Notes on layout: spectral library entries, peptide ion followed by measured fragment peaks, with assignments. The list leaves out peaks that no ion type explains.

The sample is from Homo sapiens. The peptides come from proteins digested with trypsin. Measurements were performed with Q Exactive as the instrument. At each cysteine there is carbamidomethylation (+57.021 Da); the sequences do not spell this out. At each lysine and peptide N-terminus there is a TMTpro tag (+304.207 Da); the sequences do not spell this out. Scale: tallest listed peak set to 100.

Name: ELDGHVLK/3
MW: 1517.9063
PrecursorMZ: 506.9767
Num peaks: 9
428.728 10 b5^2+
434.261 8 b1
451.321 42 y1
478.262 3 b6^2+
564.403 100 y2
662.368 35 b3
663.472 33 y3
719.389 89 b4
856.447 12 b5
Probability correct: 99%

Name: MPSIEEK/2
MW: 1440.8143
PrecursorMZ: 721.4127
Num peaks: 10
305.212 35 intact tag
451.319 85 y1
580.362 33 y2
592.341 16 a3
620.335 100 b3
709.404 83 y3
733.418 96 b4
822.487 60 y4
862.459 82 b5
991.502 48 b6
Probability correct: 95%

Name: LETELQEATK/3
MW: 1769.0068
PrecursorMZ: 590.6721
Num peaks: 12
418.295 6 b1
451.312 23 y1
547.339 7 b2
552.363 48 y2
605.389 5 y3-H2O
623.401 23 y3
630.371 5 b3-H2O
648.384 14 b3
734.435 5 y4-H2O
752.441 10 y4
777.425 100 b4
890.507 29 b5
Probability correct: 90%

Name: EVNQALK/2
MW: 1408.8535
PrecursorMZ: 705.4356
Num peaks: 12
406.261 18 a1
434.259 78 b1
451.320 86 y1
533.325 35 b2
564.403 35 y2
635.439 36 y3
647.368 31 b3
775.424 57 b4
846.461 100 b5
877.546 36 y5
959.546 54 b6
976.613 60 y6
Probability correct: 99%

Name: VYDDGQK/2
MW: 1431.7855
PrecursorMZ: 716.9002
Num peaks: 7
305.213 44 intact tag
376.287 33 a1
404.278 81 b1
451.319 39 y1
636.399 100 y3
682.375 30 b3
751.429 59 y4
Probability correct: 90%